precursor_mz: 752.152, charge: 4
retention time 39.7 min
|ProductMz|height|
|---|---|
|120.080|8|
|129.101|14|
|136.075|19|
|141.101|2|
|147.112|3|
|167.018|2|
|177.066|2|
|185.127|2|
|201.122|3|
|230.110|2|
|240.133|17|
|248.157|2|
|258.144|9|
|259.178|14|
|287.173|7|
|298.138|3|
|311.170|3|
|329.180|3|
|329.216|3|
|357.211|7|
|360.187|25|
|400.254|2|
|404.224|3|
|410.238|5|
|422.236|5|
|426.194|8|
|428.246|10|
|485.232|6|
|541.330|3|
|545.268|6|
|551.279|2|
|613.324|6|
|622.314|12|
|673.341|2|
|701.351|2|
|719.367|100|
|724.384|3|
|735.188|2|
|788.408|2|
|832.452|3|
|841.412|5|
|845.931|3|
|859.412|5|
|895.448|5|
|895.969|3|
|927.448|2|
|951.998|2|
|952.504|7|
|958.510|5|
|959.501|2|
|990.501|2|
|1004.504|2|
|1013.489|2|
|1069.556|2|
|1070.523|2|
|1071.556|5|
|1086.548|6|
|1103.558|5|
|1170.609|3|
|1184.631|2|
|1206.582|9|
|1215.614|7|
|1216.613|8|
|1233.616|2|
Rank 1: GTVVAIENGYVLVDAGLKSESAIPAEQFK
Reliability: very strong, 99%
Molecular formula: C135H217N33O44
Matched intensity: 71%
Bond coverage: 17 of 28
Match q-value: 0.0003
Species: Vibrio cholerae
Observed mass: 3004.579 Da
Residues the ladder does not order: G1-V3, E7-Y10, A15-G16, L17-K18, S19-A22, Q27-F28
Assigned peaks: 120.080 imm F | 129.101 y1-H2O | 136.075 imm Y | 147.112 y1 | 185.127 AI internal | 201.122 TV internal | 240.133 b3-H2O | 258.144 b3 | 298.138 PAE internal | 329.216 a4 | 357.211 b4 | 360.187 y6^2 | 400.254 a5 | 404.224 y3-H2O | 410.238 b5-H2O | 422.236 y3 | 426.194 PAEQ internal | 428.246 b5 | 541.330 b6 | 551.279 y4 | 622.314 y5 | 701.351 y6-H2O | 719.367 y6 | 724.384 y13^2 | 788.408 y15^2 | 832.452 y7 | 845.931 y16^2 | 895.448 y17^2 | 951.998 y18^2 | 1004.504 b10 | 1086.548 b11-NH3 | 1103.558 b11 | 1206.582 y11

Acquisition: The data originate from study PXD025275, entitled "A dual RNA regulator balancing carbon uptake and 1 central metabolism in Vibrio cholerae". The sample was prepared from Vibrio cholerae O1 biovar El Tor str. N16961. Sample conditions: material: cell lysate immunoprecipitate; genotype: wild type with empty vector control; treatment: anti-FLAG pull-down; medium: LB; time: mid-log phase. Proteins were digested with trypsin. Tandem mass spectra were obtained on Q Exactive Plus by means of HCD fragmentation.